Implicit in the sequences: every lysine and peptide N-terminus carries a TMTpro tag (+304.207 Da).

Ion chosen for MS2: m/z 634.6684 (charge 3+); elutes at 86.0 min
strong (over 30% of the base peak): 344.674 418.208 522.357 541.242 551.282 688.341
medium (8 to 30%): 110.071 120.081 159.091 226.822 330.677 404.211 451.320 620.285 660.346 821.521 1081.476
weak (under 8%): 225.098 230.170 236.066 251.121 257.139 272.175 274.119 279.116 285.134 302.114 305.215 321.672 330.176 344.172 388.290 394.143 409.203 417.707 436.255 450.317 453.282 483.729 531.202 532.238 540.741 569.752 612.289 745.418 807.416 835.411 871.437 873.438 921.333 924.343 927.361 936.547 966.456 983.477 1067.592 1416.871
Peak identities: 451.320 (y(1) +K), 522.357 (y(2) +A), 821.521 (y(4) +WL), 936.547 (y(5) +D), 1067.592 (y(6) +M), 436.255 (b(1) +M), 551.282 (b(2) +D), 688.341 (b(3) +H), 344.674 (b(3)++), 835.411 (b(4) +F), 418.208 (b(4)++), 966.456 (b(5) +M), 483.729 (b(5)++), 1081.476 (b(6) +D), 541.242 (b(6)++), 409.203 (b(4)-H2O++), 532.238 (b(6)-H2O++), 660.346 (a(3)), 807.416 (a(4)), 251.121 (int. FM-CO), 257.139 (int. HF-CO), 274.119 (int. DW-CO), 279.116 (int. FM), 285.134 (int. HF), 302.114 (int. DW), 394.143 (int. FMD), 531.202 (int. DHFM), 110.071 (imm(H)), 120.081 (imm(F)), 159.091 (imm(W)), 305.215 (cleaved tag)
Top hit: MDHFMDWLAK
Estimated probability: 0.99
Competing matches: none found
Mods: only the fixed ones
Theoretical neutral mass: 1900.9825 Da
Precursor mass error: +0.5 ppm
Explained intensity: 82%
Bond coverage: 8 of 9
Precursor neutral mass: 1900.983 Da
Residues whose order the peaks leave open: W7-L8

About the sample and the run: Proteins were proteolysed with trypsin. Measured on Orbitrap Fusion Lumos.